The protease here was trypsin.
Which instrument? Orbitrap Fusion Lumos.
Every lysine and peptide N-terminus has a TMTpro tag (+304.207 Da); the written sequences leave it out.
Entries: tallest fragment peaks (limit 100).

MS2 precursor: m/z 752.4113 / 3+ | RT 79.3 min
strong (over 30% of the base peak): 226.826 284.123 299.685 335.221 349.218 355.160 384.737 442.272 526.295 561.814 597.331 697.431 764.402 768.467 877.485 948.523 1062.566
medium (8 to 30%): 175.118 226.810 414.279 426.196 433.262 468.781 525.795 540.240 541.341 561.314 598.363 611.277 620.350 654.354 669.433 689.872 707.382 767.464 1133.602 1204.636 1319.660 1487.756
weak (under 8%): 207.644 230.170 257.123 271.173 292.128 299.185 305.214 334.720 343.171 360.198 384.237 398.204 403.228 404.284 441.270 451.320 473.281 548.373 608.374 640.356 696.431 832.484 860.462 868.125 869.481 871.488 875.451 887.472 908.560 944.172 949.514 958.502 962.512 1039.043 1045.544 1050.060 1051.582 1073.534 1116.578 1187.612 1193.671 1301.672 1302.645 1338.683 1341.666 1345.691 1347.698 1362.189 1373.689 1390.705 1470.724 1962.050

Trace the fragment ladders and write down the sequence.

The precursor ion at m/z 752.4113 carries charge 3+, so its neutral mass is 2254.212 Da.

y series, reading in from the C-terminus, initial value water plus a proton (19.018):
y1 175.118: +156.100 = R
y3 360.198: +185.080 = tentatively A + N, or G + Q, order unknown
y4 473.281: +113.083 = L/I
y5 620.350: +147.069 = F
y6 707.382: +87.032 = S
y7 764.402: +57.020 = G
y8 877.485: +113.083 = L/I
y9 948.523: +71.038 = A
y10 1062.566: +114.043 = N
y11 1133.602: +71.036 = A
y12 1204.636: +71.034 = A
y13 1319.660: +115.024 = D
y14 1390.705: +71.045 = A
y15 1487.756: +97.051 = P
Gap between the last y ion and the whole peptide (MH+): 767.46 = a stretch that the mass alone does not identify

The b series goes from the N-terminus, and its starting value is a proton (1.007):
b1 442.272: +441.265 = H with the terminal +304.21
b2 541.341: +99.069 = V
b3 598.363: +57.022 = G
b4 697.431: +99.068 = V
b5 768.467: +71.036 = A
b? 1051.582: +283.115 = tentatively P + W, order unknown

Result: HVGVAPADAANALGSFL[185.080]R, incomplete where a mass is shown. L stands for leucine or isoleucine, which have the same mass.

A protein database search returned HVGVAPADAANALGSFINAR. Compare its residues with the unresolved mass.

185.080 = NA (calculated 185.080)
Its calculated mass is 2254.214 Da, and the precursor gives 2254.212.

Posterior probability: 99%
Fragment annotation:
764.402	y7
768.467	b5
526.295	b8^2
877.485	y8
561.814	b9^2
384.737	b5^2
697.431	b4
1062.566	y10
299.685	b3^2
349.218	b4^2
442.272	b1
948.523	y9
597.331	b10^2
284.123	int. PAD
355.160	int. APAD
598.363	b3
1133.602	y11
654.354	b11^2
689.872	b12^2
1487.756	y15
541.341	b2
707.382	y6
175.118	y1
669.433	a4
468.781	b7^2
426.196	int. PADAA
1204.636	y12
1319.660	y13
433.262	b6^2
620.350	y5
414.279	a1
540.240	int. PADAAN
473.281	y4
1390.705	y14
1045.544	y10-NH3
1051.582	b8
1187.612	y12-NH3
271.173	b2^2
1116.578	y11-NH3
360.198	y3
1470.724	y15-NH3
343.171	y3-NH3
1302.645	y13-NH3
1373.689	y14-NH3
257.123	int. AAN
305.214	whole tag
292.128	int. GSF
860.462	y8-NH3